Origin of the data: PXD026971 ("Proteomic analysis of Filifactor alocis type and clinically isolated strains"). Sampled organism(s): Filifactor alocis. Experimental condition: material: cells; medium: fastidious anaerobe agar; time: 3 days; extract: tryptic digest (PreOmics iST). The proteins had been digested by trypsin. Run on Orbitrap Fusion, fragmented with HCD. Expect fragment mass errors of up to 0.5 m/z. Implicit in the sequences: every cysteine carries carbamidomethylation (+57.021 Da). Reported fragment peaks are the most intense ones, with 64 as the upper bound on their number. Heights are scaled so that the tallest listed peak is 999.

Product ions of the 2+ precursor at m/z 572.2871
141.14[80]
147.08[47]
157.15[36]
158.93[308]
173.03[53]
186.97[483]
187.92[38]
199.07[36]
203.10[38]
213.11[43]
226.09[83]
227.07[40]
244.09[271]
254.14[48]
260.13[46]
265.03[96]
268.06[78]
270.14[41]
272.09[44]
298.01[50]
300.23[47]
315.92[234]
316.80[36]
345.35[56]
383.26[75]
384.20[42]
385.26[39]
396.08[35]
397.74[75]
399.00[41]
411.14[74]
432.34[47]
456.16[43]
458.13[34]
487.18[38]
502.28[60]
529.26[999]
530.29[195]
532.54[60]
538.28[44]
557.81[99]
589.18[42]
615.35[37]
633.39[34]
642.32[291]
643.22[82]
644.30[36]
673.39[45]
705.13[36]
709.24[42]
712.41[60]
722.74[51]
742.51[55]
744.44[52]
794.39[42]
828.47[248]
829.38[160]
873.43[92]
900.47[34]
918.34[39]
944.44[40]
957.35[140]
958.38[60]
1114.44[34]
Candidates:
* GEEWLPSTPK: secure, 99%
Modified residues: none; Elemental formula: C52H78N12O17; Theoretical neutral mass: 1142.5608 Da; Mass error: -1.0 ppm; Bond coverage: 8 of 9; From protein: Glutamate--tRNA ligase (gltX, D6GU14); Taxon: Filifactor alocis; Order taken from the database: G1-E2
Assigned peaks:
ion	m/z
y(1)+	147.08
y(2)+	244.09
y(3)+	345.35
y(4)+	432.34
y(5)+	529.26
y(5)++	265.03
y(6)+	642.32
y(7)+	828.47
y(8)+	957.35
b(2)+	186.97
b(3)+	315.92
b(4)+	502.28
b(5)+	615.35
b(6)+	712.41
b(8)+	900.47
y(2)-H2O+	226.09
b(3)-H2O+	298.01
y(5)+ 13C	530.29
y(6)+ 13C	643.22
y(7)+ 13C	829.38
y(8)+ 13C	958.38